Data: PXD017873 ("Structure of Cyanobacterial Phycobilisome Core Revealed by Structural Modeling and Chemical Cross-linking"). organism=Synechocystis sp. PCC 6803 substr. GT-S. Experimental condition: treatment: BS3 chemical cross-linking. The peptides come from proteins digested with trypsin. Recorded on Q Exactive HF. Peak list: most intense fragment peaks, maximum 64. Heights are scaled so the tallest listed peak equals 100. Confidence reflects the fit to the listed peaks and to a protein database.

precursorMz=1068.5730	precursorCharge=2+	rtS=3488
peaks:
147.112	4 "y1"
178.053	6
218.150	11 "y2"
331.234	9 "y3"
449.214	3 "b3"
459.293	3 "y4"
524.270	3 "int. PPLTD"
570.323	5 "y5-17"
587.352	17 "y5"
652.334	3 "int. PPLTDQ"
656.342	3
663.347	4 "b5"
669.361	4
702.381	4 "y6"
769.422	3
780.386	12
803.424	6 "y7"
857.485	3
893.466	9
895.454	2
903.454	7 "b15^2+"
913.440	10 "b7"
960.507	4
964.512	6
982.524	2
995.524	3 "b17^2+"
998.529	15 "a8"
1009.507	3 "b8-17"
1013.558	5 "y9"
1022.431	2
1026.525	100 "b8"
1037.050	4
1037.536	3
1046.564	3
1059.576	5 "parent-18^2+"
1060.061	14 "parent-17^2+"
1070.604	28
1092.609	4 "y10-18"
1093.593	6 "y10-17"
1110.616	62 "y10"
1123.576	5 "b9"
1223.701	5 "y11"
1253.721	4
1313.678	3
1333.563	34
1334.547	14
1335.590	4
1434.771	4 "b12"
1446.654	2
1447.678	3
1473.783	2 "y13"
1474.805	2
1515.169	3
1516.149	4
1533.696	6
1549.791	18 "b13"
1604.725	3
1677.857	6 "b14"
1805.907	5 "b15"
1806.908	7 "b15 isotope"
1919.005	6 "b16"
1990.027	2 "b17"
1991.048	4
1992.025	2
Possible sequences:
1. RYETLSYLPPLTDQQIAK [99%]
PTMs: none
Elemental formula: C97H154N24O30
Theoretical neutral mass: 2135.1263 Da
Matched intensity: 66%
Bonds covered: 12 of 17
Observed mass: 2135.131 Da